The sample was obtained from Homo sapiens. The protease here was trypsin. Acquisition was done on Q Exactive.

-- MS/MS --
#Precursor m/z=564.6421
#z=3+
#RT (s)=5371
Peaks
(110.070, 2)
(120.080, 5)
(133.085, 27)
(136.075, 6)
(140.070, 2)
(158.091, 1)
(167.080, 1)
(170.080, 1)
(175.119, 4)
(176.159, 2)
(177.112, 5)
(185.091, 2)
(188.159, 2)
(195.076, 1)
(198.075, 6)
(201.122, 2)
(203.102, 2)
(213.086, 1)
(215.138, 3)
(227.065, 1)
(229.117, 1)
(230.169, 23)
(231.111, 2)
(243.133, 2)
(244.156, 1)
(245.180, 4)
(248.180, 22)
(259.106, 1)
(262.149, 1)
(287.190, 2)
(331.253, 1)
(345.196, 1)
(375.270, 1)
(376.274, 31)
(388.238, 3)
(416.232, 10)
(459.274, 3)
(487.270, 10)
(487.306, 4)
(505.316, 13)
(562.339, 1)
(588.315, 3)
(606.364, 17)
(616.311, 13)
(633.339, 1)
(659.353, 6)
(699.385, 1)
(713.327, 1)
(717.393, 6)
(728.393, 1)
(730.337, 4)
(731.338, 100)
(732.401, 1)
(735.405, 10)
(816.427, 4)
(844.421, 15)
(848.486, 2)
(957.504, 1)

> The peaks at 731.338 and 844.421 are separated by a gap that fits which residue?
The gap is 113.083, which matches leucine or isoleucine (L/I), residue mass 113.084.

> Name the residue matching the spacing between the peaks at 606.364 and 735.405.
Difference 129.041, in line with glutamate (E) (residue mass 129.043).

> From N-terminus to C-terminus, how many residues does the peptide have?
A total of 11 residues.

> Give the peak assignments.
201.12 → int. DI-CO
215.14 → int. LE-CO
229.12 → int. DI
230.17 → tag ion
243.13 → int. LE
244.16 → y2-H2O++
287.19 → b1
376.27 → y1
388.24 → a2
416.23 → b2
459.27 → a3
487.27 → b3
487.31 → y2-H2O
505.32 → y2
588.32 → a4
606.36 → y3
616.31 → b4
713.33 → b5-H2O
717.39 → y4-H2O
731.34 → b5
735.41 → y4
816.43 → a6
844.42 → b6
848.49 → y5
957.50 → b7

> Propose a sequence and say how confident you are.
[TMT6plex]-GEAEDILETEK[TMT6plex] (99%)